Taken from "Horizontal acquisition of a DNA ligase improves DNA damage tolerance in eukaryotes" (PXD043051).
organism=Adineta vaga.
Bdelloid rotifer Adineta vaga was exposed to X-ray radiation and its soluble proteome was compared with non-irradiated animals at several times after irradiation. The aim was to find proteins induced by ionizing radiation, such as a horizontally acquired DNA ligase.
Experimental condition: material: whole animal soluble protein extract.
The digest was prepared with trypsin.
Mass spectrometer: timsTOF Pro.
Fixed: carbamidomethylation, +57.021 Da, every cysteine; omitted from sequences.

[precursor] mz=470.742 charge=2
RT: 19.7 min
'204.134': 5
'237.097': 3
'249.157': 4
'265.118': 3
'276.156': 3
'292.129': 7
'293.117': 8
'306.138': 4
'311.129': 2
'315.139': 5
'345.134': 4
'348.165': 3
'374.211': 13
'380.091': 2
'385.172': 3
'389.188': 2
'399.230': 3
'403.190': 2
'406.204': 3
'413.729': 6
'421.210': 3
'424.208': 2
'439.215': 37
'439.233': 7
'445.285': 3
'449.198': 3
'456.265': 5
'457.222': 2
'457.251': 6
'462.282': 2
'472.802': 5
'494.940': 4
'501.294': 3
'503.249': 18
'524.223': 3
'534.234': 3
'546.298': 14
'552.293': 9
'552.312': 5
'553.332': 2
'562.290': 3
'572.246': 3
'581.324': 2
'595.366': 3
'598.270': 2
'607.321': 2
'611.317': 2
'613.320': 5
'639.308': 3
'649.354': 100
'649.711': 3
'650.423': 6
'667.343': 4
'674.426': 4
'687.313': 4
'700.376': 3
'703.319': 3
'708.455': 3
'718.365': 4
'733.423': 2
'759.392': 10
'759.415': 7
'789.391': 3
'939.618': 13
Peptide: YQPLYEK (moderate, 80%); anything else (very low, 20%)
Neutral mass: 939.469 Da
Fragment annotation: y2 = 276.16 | b2 = 292.13 | b3 = 389.19 | y3-H2O = 421.21 | y3 = 439.22 | internal-PLYE = 503.25 | y4 = 552.31 | y5 = 649.35 | y6-H2O = 759.39